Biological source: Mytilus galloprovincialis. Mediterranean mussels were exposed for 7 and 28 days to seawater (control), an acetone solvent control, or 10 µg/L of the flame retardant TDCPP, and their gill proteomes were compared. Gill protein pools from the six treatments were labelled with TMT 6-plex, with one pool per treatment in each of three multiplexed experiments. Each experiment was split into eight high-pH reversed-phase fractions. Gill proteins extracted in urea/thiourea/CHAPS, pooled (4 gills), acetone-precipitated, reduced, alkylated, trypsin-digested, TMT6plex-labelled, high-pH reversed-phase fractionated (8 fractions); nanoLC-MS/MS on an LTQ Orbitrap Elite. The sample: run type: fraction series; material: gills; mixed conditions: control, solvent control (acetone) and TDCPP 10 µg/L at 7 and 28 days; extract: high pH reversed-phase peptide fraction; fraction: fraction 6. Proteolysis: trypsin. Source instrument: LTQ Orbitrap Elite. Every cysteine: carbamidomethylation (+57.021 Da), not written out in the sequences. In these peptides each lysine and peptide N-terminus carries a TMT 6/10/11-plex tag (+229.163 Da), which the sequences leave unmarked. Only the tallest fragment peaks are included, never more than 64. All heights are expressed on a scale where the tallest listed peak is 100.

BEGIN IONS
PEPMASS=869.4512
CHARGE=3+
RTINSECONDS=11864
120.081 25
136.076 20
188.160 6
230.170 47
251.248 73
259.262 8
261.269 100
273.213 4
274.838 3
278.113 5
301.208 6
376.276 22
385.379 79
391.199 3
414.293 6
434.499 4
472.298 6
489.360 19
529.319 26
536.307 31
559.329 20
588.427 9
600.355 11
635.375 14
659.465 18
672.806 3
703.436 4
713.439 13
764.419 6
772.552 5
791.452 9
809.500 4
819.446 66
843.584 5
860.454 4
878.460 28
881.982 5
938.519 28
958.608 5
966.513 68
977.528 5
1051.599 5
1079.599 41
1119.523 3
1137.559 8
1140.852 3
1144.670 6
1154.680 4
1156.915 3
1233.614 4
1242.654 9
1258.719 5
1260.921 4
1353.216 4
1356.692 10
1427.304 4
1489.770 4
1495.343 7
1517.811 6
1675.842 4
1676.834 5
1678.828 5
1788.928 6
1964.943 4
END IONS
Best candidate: LESPYFLYNLCVNEVCK [99%]
Elemental formula: C113[13C]8H186N24[15N]2O33S2 | Theoretical neutral mass: 2605.3326 Da | Bond coverage: 14 of 16 | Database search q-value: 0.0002 | Protein: SCO-spondin (MGAL_10B040589, A0A8B6DPQ0) | Location: 446-462 | Protein's organism: Mytilus galloprovincialis | Measured neutral mass: 2605.332 Da
Identified fragments: y1 (376.276), y2 (536.307), y3 (635.375), y4 (764.419), y5 (878.460), y6 (977.528), y7 (1137.559), b2 (472.298), b3 (559.329), b5 (819.446), b6 (966.513), b7 (1079.599), b8 (1242.654), b9 (1356.692), y5-H2O (860.454), y8-NH3 (1233.614), a5 (791.452), a6 (938.519), a7 (1051.599), int. LYN (391.199), F immonium (120.081), Y immonium (136.076), cleaved tag (230.170)